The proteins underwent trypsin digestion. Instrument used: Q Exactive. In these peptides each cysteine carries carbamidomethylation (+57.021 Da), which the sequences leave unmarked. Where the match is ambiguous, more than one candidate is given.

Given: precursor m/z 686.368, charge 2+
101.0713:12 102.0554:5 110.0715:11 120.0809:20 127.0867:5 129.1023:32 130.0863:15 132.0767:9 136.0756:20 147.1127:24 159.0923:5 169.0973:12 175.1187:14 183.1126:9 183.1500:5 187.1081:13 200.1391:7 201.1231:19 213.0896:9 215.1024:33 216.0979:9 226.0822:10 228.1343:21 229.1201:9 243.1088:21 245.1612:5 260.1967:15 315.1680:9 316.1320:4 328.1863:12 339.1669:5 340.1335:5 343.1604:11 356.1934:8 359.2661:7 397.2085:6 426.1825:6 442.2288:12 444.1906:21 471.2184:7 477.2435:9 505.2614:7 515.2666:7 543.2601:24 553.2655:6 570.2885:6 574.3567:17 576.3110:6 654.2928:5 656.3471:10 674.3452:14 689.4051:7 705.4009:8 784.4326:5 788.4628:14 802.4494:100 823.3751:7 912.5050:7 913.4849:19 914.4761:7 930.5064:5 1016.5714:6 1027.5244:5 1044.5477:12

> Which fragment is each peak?
101.07 Imm-Q; 129.10 y_1-H2O; 130.09 y_1-NH3; 147.11 y_1; 187.11 a_2; 201.12 int(DL-CO); 215.10 b_2; 216.10 int(SQ); 229.12 int(DL); 243.11 int(NQ); 260.20 y_2; 315.17 int(SQV); 316.13 int(PMS); 328.19 b_3; 343.16 int(DLN); 359.27 y_3; 442.23 b_4; 444.19 int(QPMS); 543.26 int(PMSQV); 553.27 b_5-NH3; 570.29 b_5; 574.36 y_5; 656.35 int(PMSQVL); 705.40 y_6; 784.43 y_7-H2O; 802.45 y_7; 912.51 y_8-H2O; 913.48 y_8-NH3; 930.51 y_8; 1027.52 y_9-NH3; 1044.55 y_9

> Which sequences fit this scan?
VDLNQPMSQVLK, 0.99
Probable co-eluting peptide: AGVQDIVLVGGSTR (2+, m/z 686.38): 175.12 y_1; 228.13 b_3; 356.19 b_4; 471.22 b_5; 477.24 y_5; 576.31 y_6; 788.46 y_8; 1016.57 y_10